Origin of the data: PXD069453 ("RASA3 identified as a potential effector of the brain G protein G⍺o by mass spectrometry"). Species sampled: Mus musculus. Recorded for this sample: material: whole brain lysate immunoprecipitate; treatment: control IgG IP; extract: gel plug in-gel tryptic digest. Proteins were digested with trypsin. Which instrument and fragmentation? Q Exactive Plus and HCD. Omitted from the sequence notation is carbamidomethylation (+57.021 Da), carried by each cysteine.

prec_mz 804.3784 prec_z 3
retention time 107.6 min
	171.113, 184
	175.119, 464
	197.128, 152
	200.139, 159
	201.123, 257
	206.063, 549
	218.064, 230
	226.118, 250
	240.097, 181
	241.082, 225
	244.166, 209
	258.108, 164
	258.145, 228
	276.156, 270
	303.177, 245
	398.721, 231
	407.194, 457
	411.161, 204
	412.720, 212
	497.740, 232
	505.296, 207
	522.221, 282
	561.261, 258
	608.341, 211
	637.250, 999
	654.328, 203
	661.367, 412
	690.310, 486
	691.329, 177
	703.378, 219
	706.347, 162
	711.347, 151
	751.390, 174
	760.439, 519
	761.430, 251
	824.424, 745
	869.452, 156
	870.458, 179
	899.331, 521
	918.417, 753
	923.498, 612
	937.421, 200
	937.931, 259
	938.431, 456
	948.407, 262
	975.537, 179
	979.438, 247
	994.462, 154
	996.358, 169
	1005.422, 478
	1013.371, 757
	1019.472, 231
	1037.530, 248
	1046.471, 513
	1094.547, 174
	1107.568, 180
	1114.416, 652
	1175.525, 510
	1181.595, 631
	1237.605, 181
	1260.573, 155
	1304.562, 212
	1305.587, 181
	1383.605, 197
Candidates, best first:
#1 [+42.0106]-KMQAHIQDLEEQLDEEEGAR	good
PTMs: acetylation on the N-terminus
Bond coverage: 11 of 19
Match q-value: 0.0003
Neutral mass: 2410.113 Da
Residues whose order the peaks leave open: M2-I6, Q7-D8, L13-D14, G18-A19
Peaks accounted for: 918.417 (y8); 1046.471 (y9); 1175.525 (y10); 690.310 (y6); 175.119 (y1); 561.261 (y5); 303.177 (y3); 497.740 (b8^2); 1304.562 (y11); 171.113 (b1); 240.097 (internal EGA-H2O); 1107.568 (b9); 751.390 (b6); 258.108 (internal EGA); 994.462 (b8)